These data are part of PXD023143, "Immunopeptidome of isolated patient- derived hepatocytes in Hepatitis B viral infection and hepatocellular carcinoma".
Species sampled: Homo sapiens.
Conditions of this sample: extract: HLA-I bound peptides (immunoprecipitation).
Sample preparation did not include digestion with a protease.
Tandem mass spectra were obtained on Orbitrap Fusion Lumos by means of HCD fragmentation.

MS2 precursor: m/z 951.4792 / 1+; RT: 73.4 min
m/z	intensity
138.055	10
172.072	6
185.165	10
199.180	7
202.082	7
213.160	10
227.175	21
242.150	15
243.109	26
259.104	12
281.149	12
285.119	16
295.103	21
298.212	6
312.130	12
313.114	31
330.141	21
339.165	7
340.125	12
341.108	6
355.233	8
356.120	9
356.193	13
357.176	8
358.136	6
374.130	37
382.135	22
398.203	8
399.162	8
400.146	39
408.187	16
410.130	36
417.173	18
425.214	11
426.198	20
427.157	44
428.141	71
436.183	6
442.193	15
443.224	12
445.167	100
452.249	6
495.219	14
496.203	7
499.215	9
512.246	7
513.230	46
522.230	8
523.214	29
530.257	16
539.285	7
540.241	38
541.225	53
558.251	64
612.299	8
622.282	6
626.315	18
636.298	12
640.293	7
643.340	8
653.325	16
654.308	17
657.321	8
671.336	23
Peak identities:
mz,ion
172.072,internal NG
185.165,internal LV-CO
199.180,internal IL-CO
202.082,internal SN
213.160,internal LV
227.175,internal IL
242.150,internal GAI
243.109,internal NGA
259.104,internal SNG
281.149,y2
298.212,internal AIL
330.141,internal SNGA
355.233,internal GAIL
356.120,b4-H2O
356.193,internal NGAI
374.130,b4
417.173,a5
427.157,b5-H2O
428.141,b5-NH3
445.167,b5
530.257,a6
540.241,b6-H2O
541.225,b6-NH3
558.251,b6
643.340,a7
653.325,b7-H2O
654.308,b7-NH3
671.336,b7
Best candidate: DSNGAILVY, probability 99%
Chemical formula: C42H66N10O15
Mass error: +1.1 ppm
Explained intensity: 57%
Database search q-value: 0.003
Species: Homo sapiens
Measured neutral mass: 950.472 Da
Residues whose order the peaks leave open: D1-G4, V8-Y9